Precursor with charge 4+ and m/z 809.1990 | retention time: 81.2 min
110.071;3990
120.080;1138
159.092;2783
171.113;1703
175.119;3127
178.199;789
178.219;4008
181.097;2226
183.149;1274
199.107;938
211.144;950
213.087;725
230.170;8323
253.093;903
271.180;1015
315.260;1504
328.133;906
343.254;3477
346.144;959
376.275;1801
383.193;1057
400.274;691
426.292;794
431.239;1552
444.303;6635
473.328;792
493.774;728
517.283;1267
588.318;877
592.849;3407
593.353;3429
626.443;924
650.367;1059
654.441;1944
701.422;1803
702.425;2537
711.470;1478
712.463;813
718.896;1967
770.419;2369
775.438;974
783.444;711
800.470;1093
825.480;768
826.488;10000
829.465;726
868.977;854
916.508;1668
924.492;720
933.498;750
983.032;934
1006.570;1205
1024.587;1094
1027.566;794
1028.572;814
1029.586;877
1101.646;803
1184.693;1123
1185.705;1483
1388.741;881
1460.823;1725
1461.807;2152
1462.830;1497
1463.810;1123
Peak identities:
m/z 175.119: y1 +R
m/z 431.239: y4 +AAN
m/z 770.419: y7 +PLE
m/z 1184.693: y9 +GK[+229.1629]
m/z 592.849: y9^2+
m/z 650.367: y10^2+ +D
m/z 718.896: y11^2+ +H
m/z 775.438: y12^2+ +L
m/z 343.254: b1 +[+229.1629]-L
m/z 444.303: b2 +T
m/z 654.441: b4 +PI
m/z 711.470: b5 +G
m/z 826.488: b6 +D
m/z 1024.587: b8 +PT
m/z 924.492: y14-NH3^2+
m/z 426.292: b2-H2O
m/z 1006.570: b8-H2O
m/z 315.260: a1
m/z 626.443: a4
m/z 171.113: int. IG
m/z 181.097: int. TP-H2O
m/z 183.149: int. PI-CO
m/z 199.107: int. TP
m/z 211.144: int. PI
m/z 213.087: int. DP
m/z 253.093: int. HD
m/z 328.133: int. PTM[+15.9949]-H2O
m/z 346.144: int. PTM[+15.9949]
m/z 383.193: int. PIGD
m/z 110.071: Imm-H
m/z 159.092: Imm-W
m/z 230.170: whole tag
m/z 593.353: y9^2+ M+1
m/z 1185.705: y9 M+1
Putative peptide: [+229.1629]-LTPIGDPTM[+15.9949]VVEWLHDGK[+229.1629]PLEAANR
Estimated confidence: 65%
Close rivals: [+229.1629]-LTPIGDPTMVVEW[+15.9949]LHDGK[+229.1629]PLEAANR, probability 25%
Too few site-determining ions to place the modification firmly.
Protein match: Titin (Ttn, A2ASS6)
Residues: 1732-1756

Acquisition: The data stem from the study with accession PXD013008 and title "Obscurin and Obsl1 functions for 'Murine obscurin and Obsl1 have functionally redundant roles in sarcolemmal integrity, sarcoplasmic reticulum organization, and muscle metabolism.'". Sample from Mus musculus. The protein sample was treated with trypsin for digestion. Which instrument and fragmentation? LTQ Orbitrap Elite and HCD.